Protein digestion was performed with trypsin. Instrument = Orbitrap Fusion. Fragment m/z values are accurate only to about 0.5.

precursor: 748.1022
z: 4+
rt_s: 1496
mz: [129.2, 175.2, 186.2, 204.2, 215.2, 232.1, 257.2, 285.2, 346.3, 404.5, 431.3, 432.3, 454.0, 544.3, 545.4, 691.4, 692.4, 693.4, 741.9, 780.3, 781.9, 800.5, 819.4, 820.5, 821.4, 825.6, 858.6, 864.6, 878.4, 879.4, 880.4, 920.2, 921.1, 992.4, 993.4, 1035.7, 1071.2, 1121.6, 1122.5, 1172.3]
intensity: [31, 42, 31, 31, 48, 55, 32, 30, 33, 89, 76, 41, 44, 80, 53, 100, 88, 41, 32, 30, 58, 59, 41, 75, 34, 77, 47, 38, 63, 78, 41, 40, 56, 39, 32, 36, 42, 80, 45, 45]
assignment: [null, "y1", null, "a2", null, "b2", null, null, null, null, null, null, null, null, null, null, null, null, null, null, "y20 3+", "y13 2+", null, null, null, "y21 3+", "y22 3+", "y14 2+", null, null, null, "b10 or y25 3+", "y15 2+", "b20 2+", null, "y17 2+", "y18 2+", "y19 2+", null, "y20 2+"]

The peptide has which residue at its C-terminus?
R (arginine).

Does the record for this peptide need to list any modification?
Modified: yes (carbamidomethylation on C2 and carbamidomethylation on C21).

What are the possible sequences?
AC(cam)GGAVMTTANDIKPNVLGLC(cam)EHFEER
Probability: 99%
Alternative assignments: none close

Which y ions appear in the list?
y1, y13, y14, y15, y17, y18, y19, y20, y21 and y22.

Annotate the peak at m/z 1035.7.
The peak at m/z 1035.7 belongs to y17 2+, i.e. the last 17 residues (NDIKPNVLGLCEHFEER), charge 2+.

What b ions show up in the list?
b2 and b20.

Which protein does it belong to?
T-complex protein 1 subunit eta (CCT7, Q9VHL2, Drosophila melanogaster), residues 324 to 350.